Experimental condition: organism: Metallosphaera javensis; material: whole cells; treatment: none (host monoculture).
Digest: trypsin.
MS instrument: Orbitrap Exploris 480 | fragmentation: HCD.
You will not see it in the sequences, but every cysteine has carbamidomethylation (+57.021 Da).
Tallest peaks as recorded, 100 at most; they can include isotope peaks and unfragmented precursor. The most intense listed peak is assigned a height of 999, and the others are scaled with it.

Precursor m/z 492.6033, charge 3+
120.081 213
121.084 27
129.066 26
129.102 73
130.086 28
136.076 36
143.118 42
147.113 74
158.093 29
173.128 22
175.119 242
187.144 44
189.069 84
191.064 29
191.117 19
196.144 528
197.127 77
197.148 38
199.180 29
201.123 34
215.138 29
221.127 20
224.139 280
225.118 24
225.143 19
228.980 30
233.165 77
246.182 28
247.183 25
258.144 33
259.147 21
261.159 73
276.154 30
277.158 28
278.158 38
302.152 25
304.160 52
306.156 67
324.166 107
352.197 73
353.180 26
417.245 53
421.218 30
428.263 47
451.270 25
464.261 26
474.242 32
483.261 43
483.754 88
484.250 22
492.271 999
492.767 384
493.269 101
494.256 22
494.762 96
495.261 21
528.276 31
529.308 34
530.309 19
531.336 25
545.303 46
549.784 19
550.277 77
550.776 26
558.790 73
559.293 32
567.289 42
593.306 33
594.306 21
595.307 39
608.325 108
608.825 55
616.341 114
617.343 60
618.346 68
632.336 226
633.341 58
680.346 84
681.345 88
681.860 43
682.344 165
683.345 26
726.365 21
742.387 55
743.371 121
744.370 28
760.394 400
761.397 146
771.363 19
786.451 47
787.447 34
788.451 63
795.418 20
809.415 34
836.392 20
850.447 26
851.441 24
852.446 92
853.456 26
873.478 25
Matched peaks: 175.119 (y1+ +R); 531.336 (y4+ +SIR); 494.762 (y9++); 558.790 (y10++ +Q); 608.325 (y11++ +V); 681.860 (y12++ +F); 261.159 (b2+ +IF); 545.303 (b5+ +VQG); 158.093 (y1-NH3+); 549.784 (y10-H2O++); 550.277 (y10-NH3++); 528.276 (b5-NH3+); 233.165 (a2+); 120.081 (F immonium); 121.084 (F immonium isotope); 495.261 (y9++ isotope); 550.776 (y10-NH3++ isotope); 559.293 (y10++ isotope); 608.825 (y11++ isotope)
Best candidate: IFVQGTSPDSIRR, probability 0.99
PTMs: none
Precursor mass error: -0.8 ppm
Share of listed intensity explained: 17%
Backbone bonds with an ion: 7 of 12
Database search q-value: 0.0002
Observed mass: 1474.788 Da